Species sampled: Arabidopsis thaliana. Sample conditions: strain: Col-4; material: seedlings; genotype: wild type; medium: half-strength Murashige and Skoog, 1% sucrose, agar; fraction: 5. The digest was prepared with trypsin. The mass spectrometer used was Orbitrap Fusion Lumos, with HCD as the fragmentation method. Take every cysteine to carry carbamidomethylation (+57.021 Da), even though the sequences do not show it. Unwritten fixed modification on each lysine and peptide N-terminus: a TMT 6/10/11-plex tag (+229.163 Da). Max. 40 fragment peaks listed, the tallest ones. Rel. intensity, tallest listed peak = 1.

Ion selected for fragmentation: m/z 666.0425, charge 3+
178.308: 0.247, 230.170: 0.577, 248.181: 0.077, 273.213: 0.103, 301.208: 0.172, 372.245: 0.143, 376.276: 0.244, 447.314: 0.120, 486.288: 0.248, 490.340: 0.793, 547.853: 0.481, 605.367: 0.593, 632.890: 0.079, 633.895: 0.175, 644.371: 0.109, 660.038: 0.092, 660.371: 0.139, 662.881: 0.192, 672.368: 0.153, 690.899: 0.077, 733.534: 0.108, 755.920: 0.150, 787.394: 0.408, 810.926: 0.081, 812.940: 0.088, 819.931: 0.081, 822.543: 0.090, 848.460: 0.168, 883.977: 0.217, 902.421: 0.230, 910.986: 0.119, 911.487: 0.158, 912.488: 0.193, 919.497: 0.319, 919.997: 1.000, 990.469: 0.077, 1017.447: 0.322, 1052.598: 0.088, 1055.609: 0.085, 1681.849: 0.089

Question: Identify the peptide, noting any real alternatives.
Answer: AANWN(deam)DDFVKK (confident, 99%)

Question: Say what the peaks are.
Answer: tag ion 230.170 | a1 273.213 | b1 301.208 | b2 372.245 | y1 376.276 | b3 486.288 | y4 2+ 490.340 | y5 2+ 547.853 | y6 2+ 605.367 | a4 644.371 | prec-H2O 3+ 660.038 | prec-NH3 3+ 660.371 | y7 2+ 662.881 | b4 672.368 | y2 733.534 | y8 2+ 755.920 | b5 787.394 | b10 2+ 810.926 | y9 2+ 812.940 | y10 2+ 848.460 | b6 902.421 | b7 1017.447

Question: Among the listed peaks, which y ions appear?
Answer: y1, y2, y4, y5, y6, y7, y8, y9 and y10.

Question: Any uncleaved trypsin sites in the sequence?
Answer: Yes, 1: after K10.

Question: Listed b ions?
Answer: b1, b2, b3, b4, b5, b6, b7 and b10.

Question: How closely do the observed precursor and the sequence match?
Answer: Calc. m/z 666.0417, error +1.1 ppm.